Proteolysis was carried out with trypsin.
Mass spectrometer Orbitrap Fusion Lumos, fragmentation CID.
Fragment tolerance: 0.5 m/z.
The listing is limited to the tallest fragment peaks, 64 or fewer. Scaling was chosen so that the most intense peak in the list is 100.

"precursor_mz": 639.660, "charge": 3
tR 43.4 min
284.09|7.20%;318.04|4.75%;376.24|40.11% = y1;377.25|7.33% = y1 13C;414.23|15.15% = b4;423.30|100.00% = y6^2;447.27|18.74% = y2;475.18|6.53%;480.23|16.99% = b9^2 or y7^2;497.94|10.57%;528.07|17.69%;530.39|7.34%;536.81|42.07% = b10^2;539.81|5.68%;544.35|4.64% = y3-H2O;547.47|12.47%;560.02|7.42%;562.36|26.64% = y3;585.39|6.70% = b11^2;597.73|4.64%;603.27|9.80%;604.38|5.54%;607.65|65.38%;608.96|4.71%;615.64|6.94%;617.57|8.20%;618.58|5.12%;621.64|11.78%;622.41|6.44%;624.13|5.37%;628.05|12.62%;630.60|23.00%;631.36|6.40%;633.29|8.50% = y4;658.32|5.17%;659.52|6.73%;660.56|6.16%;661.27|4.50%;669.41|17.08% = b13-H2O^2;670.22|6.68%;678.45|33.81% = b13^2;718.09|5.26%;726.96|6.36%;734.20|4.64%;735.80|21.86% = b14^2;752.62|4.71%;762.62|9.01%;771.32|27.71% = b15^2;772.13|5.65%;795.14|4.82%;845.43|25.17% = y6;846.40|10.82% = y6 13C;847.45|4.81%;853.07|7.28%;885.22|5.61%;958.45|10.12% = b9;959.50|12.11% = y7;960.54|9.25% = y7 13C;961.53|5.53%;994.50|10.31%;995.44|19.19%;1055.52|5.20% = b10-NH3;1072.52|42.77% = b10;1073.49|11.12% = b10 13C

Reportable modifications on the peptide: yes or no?
Yes. To report: a TMT 6/10/11-plex tag on K16.

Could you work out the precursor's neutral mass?
1915.958 Da [(m/z − 1.00728) × 3].

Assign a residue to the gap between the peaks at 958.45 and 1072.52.
Gap: 114.07 | Match: asparagine (N) | Residue mass: 114.04

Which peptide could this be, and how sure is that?
GTVRPANDFNPDADAK[TMT6plex]
P(correct): 99%

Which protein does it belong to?
Annexin A6 (ANXA6, P08133), residues 355 to 370.